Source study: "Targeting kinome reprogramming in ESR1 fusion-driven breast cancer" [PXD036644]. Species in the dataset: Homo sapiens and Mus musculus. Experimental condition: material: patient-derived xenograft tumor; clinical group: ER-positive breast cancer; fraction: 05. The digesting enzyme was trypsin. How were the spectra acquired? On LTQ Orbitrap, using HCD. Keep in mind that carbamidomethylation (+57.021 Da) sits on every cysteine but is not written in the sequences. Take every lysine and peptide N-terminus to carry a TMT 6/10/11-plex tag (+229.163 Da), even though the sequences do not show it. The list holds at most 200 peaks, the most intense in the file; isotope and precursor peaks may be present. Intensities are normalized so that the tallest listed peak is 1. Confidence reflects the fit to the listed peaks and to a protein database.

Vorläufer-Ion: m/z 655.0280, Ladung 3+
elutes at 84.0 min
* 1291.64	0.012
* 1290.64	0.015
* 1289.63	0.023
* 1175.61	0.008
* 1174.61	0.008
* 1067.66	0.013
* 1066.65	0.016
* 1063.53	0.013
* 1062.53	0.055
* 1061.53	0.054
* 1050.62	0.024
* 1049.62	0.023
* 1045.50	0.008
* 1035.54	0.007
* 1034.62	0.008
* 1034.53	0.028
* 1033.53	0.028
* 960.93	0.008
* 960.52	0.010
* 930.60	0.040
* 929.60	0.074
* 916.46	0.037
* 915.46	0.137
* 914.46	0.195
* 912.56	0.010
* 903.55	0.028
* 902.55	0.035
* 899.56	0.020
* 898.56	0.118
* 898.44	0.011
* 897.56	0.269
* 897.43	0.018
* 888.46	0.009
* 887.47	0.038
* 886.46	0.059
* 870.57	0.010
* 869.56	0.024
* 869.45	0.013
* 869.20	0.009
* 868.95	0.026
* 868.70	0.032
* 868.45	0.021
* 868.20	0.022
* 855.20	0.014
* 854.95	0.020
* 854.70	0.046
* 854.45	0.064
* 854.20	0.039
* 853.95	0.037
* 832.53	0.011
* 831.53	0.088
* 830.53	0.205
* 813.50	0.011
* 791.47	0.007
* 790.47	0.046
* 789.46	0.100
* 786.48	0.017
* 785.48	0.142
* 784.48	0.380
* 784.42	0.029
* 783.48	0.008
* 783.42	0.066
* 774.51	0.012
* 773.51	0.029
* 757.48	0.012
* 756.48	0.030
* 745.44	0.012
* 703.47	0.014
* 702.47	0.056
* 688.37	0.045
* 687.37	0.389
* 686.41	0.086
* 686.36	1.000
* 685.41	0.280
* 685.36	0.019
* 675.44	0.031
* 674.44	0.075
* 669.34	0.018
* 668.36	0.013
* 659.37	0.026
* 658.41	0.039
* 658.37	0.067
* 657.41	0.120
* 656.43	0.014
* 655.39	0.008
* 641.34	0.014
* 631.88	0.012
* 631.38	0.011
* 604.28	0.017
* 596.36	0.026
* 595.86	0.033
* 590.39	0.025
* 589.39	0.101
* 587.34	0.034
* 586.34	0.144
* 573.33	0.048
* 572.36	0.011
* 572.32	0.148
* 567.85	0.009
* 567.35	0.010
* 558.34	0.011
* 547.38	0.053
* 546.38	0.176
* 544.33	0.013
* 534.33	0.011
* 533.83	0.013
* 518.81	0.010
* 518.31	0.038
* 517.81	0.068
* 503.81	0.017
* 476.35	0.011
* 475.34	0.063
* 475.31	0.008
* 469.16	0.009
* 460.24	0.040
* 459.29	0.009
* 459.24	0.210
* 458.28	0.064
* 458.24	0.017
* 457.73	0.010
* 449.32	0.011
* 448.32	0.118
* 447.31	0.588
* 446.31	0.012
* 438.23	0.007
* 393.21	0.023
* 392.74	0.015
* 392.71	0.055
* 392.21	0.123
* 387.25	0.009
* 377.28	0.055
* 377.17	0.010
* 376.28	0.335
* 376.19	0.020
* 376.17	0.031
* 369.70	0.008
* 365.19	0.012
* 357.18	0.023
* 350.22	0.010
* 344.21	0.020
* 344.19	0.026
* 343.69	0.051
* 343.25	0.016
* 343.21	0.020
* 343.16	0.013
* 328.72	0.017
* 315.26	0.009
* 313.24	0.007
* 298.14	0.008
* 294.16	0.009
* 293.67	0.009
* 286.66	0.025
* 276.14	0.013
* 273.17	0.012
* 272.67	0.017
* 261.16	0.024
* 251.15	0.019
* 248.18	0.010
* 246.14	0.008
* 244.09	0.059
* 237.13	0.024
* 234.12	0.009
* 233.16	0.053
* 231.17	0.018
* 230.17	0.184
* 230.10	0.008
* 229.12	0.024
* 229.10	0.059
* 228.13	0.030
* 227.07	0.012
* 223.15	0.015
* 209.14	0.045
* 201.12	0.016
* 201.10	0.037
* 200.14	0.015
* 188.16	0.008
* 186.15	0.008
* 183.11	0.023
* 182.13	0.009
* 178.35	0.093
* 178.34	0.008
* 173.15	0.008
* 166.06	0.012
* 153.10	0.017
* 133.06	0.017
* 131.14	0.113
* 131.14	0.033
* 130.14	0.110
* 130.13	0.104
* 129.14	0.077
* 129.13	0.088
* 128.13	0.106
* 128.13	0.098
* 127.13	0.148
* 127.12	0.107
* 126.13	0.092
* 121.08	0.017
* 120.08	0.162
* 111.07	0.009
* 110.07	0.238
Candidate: NDLNPMFLDQVAK
Confidence in the match: 99%
Chemical formula: C82[13C]8H145N19[15N]2O25S; Precursor mass error: -1.5 ppm; Explained intensity: 61%; Bond coverage: 12 of 12; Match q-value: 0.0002
Peaks accounted for:
m/z 120.08: Imm-F
m/z 121.08: Imm-F M+1
m/z 126.13: tag reporter
m/z 127.12: tag reporter
m/z 127.13: tag reporter
m/z 128.13: tag reporter
m/z 128.13: tag reporter
m/z 129.13: tag reporter
m/z 129.14: tag reporter
m/z 130.13: tag reporter
m/z 130.14: tag reporter
m/z 131.14: tag reporter
m/z 131.14: tag reporter
m/z 200.14: int(LN-28)
m/z 201.10: int(PM-28)
m/z 201.12: int(DL-28)
m/z 228.13: int(LN)
m/z 229.10: int(PM)
m/z 229.12: int(DL)
m/z 230.10: int(PM) M+1
m/z 230.17: tag ion
m/z 231.17: tag ion M+1
m/z 233.16: int(FL-28)
m/z 244.09: int(DQ)
m/z 261.16: int(FL)
m/z 343.16: int(DLN)
m/z 344.21: b1
m/z 357.18: int(LDQ)
m/z 376.17: int(PMF)
m/z 376.19: int(FLD)
m/z 376.28: y1
m/z 377.17: int(PMF) M+1
m/z 377.28: y1 M+1
m/z 447.31: y2
m/z 448.32: y2 M+1
m/z 449.32: y2 M+2
m/z 459.24: b2
m/z 460.24: b2 M+1
m/z 544.33: a3
m/z 546.38: y3
m/z 547.38: y3 M+1
m/z 572.32: b3
m/z 573.33: b3 M+1
m/z 604.28: int(PMFLD)
m/z 656.43: y4-18
m/z 657.41: y4-17
m/z 658.37: a4
m/z 658.41: y4-17 M+1
m/z 659.37: a4 M+1
m/z 668.36: b4-18
m/z 669.34: b4-17
m/z 674.44: y4
m/z 675.44: y4 M+1
m/z 686.36: b4
m/z 687.37: b4 M+1
m/z 688.37: b4 M+2
m/z 783.42: b5
m/z 784.42: b5 M+1
m/z 789.46: y5
m/z 790.47: y5 M+1
m/z 791.47: y5 M+2
m/z 886.46: a6
m/z 887.47: a6 M+1
m/z 888.46: a6 M+2
m/z 897.43: b6-17
m/z 898.44: b6-17 M+1
m/z 902.55: y6
m/z 903.55: y6 M+1
m/z 914.46: b6
m/z 915.46: b6 M+1
m/z 916.46: b6 M+2
m/z 1033.53: a7
m/z 1034.53: a7 M+1
m/z 1035.54: a7 M+2
m/z 1049.62: y7
m/z 1050.62: y7 M+1
m/z 1061.53: b7
m/z 1062.53: b7 M+1
m/z 1063.53: b7 M+2
m/z 1174.61: b8
m/z 1175.61: b8 M+1
m/z 1289.63: b9
m/z 1290.64: b9 M+1
m/z 1291.64: b9 M+2